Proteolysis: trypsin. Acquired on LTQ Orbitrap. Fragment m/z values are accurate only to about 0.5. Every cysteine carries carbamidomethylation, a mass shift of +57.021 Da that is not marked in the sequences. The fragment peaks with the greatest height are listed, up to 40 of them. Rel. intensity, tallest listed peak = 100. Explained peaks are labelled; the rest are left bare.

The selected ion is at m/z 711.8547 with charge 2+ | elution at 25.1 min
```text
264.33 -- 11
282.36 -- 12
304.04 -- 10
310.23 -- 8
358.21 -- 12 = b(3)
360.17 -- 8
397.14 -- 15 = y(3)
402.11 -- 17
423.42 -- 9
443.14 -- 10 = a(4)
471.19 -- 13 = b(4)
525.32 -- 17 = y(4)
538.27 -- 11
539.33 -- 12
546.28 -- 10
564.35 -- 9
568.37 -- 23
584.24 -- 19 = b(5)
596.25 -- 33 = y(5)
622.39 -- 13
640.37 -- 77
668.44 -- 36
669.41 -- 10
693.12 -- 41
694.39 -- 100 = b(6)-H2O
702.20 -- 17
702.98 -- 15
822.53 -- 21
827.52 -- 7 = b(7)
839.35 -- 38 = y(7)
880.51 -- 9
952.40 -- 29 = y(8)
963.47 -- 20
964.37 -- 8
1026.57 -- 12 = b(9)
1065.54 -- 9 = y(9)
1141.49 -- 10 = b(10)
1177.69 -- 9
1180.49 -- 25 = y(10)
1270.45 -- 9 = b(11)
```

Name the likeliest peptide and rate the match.
LEDLLQDAQDEK(+6.02)
Confidence: high, 99%
Runners-up: n/a

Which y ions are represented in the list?
y3, y4, y5, y7, y8, y9 and y10.

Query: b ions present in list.
b3, b4, b5, b7, b9, b10 and b11.

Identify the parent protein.
Plectin (Plec, Q9QXS1), residues 905 to 916.